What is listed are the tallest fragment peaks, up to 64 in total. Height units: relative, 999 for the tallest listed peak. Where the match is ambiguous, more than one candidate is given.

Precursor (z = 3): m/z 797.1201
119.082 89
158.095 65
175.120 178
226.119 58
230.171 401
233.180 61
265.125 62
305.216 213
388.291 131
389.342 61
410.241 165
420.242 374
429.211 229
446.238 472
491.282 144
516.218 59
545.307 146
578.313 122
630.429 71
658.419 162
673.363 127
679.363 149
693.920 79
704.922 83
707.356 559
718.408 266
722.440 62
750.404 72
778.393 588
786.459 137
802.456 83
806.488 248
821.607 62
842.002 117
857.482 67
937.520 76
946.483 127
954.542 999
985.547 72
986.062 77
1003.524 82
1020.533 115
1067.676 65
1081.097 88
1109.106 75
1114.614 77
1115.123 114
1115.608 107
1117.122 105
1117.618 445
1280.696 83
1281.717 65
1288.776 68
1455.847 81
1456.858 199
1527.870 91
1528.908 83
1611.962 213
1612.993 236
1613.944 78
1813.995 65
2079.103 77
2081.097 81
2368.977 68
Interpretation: (+304.21)-DASEAPAGK(+304.21)PALQVPSSR [confident]
PTMs: a TMTpro tag on the N-terminus and a TMTpro tag on K9
Chemical formula: C91[13C]14H175N25[15N]4O33
Calculated monoisotopic mass: 2388.3258 Da
Error: +5.3 ppm
Intensity explained: 62%
Backbone bonds with an ion: 14 of 17
From protein: WAS/WASL-interacting protein family member 2 (Wipf2, Q6PEV3)
Location: 102-119
Order taken from the database: P6-A7, P15-S17
Peak assignments:
119.082 89 ?
158.095 65 y1-NH3
175.120 178 y1
226.119 58 internal-PAG
230.171 401 ?
233.180 61 ?
265.125 62 ?
305.216 213 tag ion
388.291 131 ?
389.342 61 ?
410.241 165 internal-PALQ
420.242 374 b1
429.211 229 y4-NH3
446.238 472 y4
491.282 144 b2
516.218 59 ?
545.307 146 y5
578.313 122 b3
630.429 71 ?
658.419 162 ?
673.363 127 y6
679.363 149 a4
693.920 79 y10^2+
704.922 83 ?
707.356 559 b4
718.408 266 b9^2+
722.440 62 y11^2+
750.404 72 a5
778.393 588 b5
786.459 137 y7
802.456 83 b11^2+
806.488 248 y13^2+
821.607 62 ?
842.002 117 y14^2+
857.482 67 y8
937.520 76 y9-NH3
946.483 127 b7
954.542 999 y9
985.547 72 y17^2+
986.062 77 ?
1003.524 82 ?
1020.533 115 ?
1067.676 65 ?
1081.097 88 ?
1109.106 75 ?
1114.614 77 ?
1115.123 114 ?
1115.608 107 ?
1117.122 105 ?
1117.618 445 ?
1280.696 83 ?
1281.717 65 ?
1288.776 68 ?
1455.847 81 ?
1456.858 199 ?
1527.870 91 ?
1528.908 83 ?
1611.962 213 y13
1612.993 236 ?
1613.944 78 ?
1813.995 65 ?
2079.103 77 ?
2081.097 81 ?
2368.977 68 ?

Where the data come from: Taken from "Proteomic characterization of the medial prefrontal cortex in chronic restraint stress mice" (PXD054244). Sample source (organism): Mus musculus. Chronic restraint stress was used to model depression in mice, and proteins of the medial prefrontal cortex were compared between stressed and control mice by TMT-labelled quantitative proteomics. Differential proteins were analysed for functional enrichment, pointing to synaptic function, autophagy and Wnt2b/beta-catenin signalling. The protease used was trypsin. Instrument: Orbitrap Fusion Lumos.